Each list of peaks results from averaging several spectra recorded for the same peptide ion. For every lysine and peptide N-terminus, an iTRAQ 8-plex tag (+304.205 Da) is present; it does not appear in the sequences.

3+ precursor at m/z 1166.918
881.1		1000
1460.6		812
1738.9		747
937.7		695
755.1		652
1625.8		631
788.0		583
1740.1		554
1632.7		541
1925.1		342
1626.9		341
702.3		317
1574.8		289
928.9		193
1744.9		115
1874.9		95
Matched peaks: y9^2+ at 702.3; y10 at 1460.6; y11 at 1574.8; y11^2+ at 788.0; y12^2+ at 881.1; y13^2+ at 937.7; b12 at 1625.8; b13 at 1738.9; b14 at 1925.1; y13-18^2+ or y13-17^2+ at 928.9; b12 isotope at 1626.9
Leading candidate: TFNEALDTTQTVIWNGPM[+15.9949]GVFEM[+15.9949]EK, probability 0.60; else something unlisted, probability 0.40

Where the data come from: This one is from Arabidopsis thaliana. The technique used to fragment the peptides was CID. Fragments were measured at unit resolution, so match them within 0.5 m/z.